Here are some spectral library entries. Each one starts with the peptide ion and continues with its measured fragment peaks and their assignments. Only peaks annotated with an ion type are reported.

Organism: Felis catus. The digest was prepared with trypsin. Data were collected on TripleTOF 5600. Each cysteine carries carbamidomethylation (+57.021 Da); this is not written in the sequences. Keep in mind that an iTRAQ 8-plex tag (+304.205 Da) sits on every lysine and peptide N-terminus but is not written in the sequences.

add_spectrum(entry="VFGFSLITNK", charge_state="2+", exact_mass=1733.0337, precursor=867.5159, ions={376.289: (24, "a1"), 404.276: (100, "b1"), 451.320: (82, "y1"), 551.349: (36, "b2"), 565.359: (26, "y2"), 608.375: (29, "b3"), 666.420: (31, "y3"), 824.465: (26, "b5-H2O"), 842.458: (37, "b5"), 955.537: (23, "b6"), 1183.699: (34, "y8"), 1330.767: (40, "y9")})
Probability: 99%

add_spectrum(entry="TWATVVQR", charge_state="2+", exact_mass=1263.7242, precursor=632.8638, ions={158.091: (4, "y1-NH3"), 175.119: (22, "y1"), 286.152: (5, "y2-NH3"), 303.179: (3, "y2"), 305.212: (6, "intact tag"), 385.220: (3, "y3-NH3"), 402.245: (5, "y3"), 406.255: (6, "b1"), 501.315: (3, "y4"), 602.360: (9, "y5"), 663.366: (4, "b3"), 673.394: (10, "y6"), 746.410: (6, "b4-H2O"), 764.415: (4, "b4"), 845.487: (3, "b5-H2O"), 859.481: (23, "y7"), 863.485: (4, "b5"), 1264.719: (100, "precursor")})
Probability: 99%

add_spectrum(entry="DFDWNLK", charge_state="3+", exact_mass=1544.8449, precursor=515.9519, ions={159.094: (91, "immonium W"), 305.209: (13, "intact tag"), 420.237: (81, "b1"), 451.316: (63, "y1"), 539.309: (12, "a2"), 564.397: (13, "y2"), 567.301: (15, "b2"), 661.420: (7, "y3-NH3"), 678.438: (4, "y3"), 682.329: (100, "b3"), 868.417: (8, "b4"), 982.455: (9, "b5")})
Probability: 99%